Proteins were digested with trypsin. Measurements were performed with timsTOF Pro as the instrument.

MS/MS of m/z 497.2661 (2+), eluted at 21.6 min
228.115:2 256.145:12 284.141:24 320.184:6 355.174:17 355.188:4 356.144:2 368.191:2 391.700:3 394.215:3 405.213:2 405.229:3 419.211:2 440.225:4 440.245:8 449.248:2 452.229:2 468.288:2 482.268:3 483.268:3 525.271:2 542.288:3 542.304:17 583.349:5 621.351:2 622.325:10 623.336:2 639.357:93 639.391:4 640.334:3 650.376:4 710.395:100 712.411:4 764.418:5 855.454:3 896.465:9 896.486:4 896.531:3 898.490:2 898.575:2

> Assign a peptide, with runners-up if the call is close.
PWAPPQAAR
How sure: confident

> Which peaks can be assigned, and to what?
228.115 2 n/a
256.145 12 a2
284.141 24 b2
320.184 6 y6^2+
355.174 17 b3
355.188 4 n/a
356.144 2 n/a
368.191 2 int(PQAA)
391.700 3 n/a
394.215 3 n/a
405.213 2 n/a
405.229 3 n/a
419.211 2 n/a
440.225 4 y8-NH3^2+
440.245 8 n/a
449.248 2 n/a
452.229 2 b4
468.288 2 n/a
482.268 3 n/a
483.268 3 n/a
525.271 2 y5-NH3
542.288 3 n/a
542.304 17 y5
583.349 5 n/a
621.351 2 n/a
622.325 10 y6-NH3
623.336 2 n/a
639.357 93 y6
639.391 4 n/a
640.334 3 n/a
650.376 4 n/a
710.395 100 y7
712.411 4 n/a
764.418 5 n/a
855.454 3 n/a
896.465 9 y8
896.486 4 n/a
896.531 3 n/a
898.490 2 n/a
898.575 2 n/a

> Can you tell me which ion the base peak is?
m/z 710.395 is labelled y7, which refers to the last 7 residues (APPQAAR), charge 1+.

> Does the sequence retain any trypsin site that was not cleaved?
Zero.